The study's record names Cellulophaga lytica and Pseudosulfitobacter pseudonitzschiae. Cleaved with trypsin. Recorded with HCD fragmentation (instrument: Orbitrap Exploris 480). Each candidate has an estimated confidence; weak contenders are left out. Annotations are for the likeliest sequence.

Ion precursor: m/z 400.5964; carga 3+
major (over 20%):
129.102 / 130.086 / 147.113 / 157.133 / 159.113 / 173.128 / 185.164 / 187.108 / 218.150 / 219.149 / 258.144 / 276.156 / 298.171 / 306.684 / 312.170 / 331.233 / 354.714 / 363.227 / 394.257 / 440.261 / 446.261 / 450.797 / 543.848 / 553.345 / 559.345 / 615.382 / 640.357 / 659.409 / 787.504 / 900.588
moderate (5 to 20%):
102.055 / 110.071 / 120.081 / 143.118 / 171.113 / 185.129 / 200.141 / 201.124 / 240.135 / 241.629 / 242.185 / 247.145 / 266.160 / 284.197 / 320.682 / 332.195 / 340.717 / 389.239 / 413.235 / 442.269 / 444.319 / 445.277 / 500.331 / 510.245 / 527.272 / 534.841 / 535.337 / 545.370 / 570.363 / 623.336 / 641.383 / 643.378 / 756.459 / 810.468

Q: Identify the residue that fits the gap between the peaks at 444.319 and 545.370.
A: That is a gap of 101.051, so it matches threonine (T) (residue mass 101.048).

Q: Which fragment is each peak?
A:
129.102,y1-18
130.086,y1-17
147.113,y1
173.128,a2
200.141,y2-18
201.124,b2
218.150,y2
331.233,y3
394.257,y7^2+
442.269,NTLL internal
444.319,y4
450.797,y8^2+
500.331,y9^2+
534.841,y10-18^2+
535.337,y10-17^2+
543.848,y10^2+
545.370,y5
659.409,y6
756.459,b7
787.504,y7
900.588,y8

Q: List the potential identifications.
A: LSVIKNTLLAK
Confidence in the match: confident, 99%
Likely also present: HKFNILGLEK, 3+, precursor 400.24. Ions: b2 266.160, y2 276.156, y3 389.239, y4 446.261, b4 527.272, y5 559.345, b5 640.357, b7 810.468